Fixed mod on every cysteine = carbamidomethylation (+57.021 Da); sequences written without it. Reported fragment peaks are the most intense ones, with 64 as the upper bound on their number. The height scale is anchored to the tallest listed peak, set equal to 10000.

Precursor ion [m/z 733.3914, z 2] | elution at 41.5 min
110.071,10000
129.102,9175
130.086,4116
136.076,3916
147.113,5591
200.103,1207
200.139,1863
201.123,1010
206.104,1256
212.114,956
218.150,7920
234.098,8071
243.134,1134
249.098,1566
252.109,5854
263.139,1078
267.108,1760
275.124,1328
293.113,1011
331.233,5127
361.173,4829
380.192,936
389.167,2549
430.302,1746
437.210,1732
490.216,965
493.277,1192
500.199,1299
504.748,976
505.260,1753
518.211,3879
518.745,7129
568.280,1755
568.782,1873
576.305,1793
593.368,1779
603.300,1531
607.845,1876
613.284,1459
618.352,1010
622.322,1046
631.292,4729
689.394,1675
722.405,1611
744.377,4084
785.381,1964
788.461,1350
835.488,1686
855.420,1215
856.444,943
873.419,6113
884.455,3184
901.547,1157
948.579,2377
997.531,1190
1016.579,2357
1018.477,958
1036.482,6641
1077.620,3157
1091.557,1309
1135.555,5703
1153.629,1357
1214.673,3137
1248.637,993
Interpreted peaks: y1 (147.113); y2 (218.150); y3 (331.233); y4 (430.302); y5 (593.368); y6 (722.405); y7 (835.488); y8 (948.579); y9 (1077.620); y10 (1214.673); y10^2 (607.845); b3 (252.109); b4 (389.167); b5 (518.211); b6 (631.292); b7 (744.377); b8 (873.419); b8^2 (437.210); b9 (1036.482); b9^2 (518.745); b10 (1135.555); b10^2 (568.280); b11 (1248.637); y1-H2O (129.102); y1-NH3 (130.086); y2-H2O (200.139); y2-NH3 (201.123); b3-H2O (234.098); b5-H2O (500.199); b6-H2O (613.284); b9-H2O (1018.477); a4 (361.173); a5 (490.216); a6 (603.300); int EL (243.134); int HE-H2O (249.098); int YV (263.139); int HE (267.108); int HH (275.124); int EY (293.113); int HEL (380.192); int HELI (493.277); Imm-H (110.071); Imm-Y (136.076); b10^2 isotope (568.782)
Match: GGHHELIEYVIAK [confident]
PTMs: none | Calculated mass: 1464.7725 Da | Cleavages seen: 10 of 12 | From protein: Probable imidazolonepropionase (AMDHD1, Q96NU7) | Species: Homo sapiens

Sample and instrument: Taxon: Homo sapiens. These are HCD spectra.